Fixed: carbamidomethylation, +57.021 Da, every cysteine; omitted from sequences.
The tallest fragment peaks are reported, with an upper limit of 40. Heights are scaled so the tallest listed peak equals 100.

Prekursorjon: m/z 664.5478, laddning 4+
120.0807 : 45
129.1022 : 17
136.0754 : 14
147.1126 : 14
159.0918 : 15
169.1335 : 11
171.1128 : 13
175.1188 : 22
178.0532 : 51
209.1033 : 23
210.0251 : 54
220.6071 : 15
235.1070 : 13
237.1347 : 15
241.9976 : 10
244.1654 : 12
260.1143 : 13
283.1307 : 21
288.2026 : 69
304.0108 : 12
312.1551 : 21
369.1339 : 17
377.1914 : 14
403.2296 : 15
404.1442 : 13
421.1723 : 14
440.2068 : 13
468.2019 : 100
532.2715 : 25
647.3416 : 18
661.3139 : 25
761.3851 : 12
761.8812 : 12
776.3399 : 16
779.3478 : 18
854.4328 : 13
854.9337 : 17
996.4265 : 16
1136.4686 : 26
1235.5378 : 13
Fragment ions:
Imm-F 120.0807
y1 175.1188
b2 209.1033
internal VH 237.1347
b5 2+ 283.1307
y2 288.2026
internal PVD 312.1551
b3 369.1339
y3 403.2296
a4 440.2068
b4 468.2019
y4 532.2715
y5 661.3139
y6 776.3399
b7 779.3478
y17 2+ 996.4265
y10 1136.4686
y11 1235.5378
Rank 1: HACVPVDFEEVHVSSN(deam)ADEEDIR, probability 90%
Modifications: deamidation on N16
Theoretical neutral mass: 2654.1555 Da
Mass error: +2.5 ppm
Intensity explained: 57%
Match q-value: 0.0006
Protein match: Isocitrate dehydrogenase [NAD] subunit gamma, mitochondrial (IDH3G, P51553)
Location: 79-101
Protein's organism: Homo sapiens
Order not shown by the fragments: H1-A2, F8-H12, S14-A17

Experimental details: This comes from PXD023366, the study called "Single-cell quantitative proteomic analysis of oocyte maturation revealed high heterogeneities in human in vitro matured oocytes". Organism: Homo sapiens. Single-cell label-free proteomics compared human oocytes at the germinal vesicle (immature) stage with metaphase II oocytes matured in vitro or in vivo, to describe protein changes during maturation and heterogeneity of in vitro matured oocytes. Several oocytes were often taken from the same donor. Single oocytes lysed in RapiGest, reduced with DTT, alkylated with iodoacetamide, digested with trypsin, desalted on StageTips; label-free LC-MS/MS on a Q Exactive HF. Conditions of this sample: material: oocyte (single cell); time: metaphase II; treatment: in vivo maturation. The digestion used trypsin. Spectra from Q Exactive HF, fragmentation method HCD.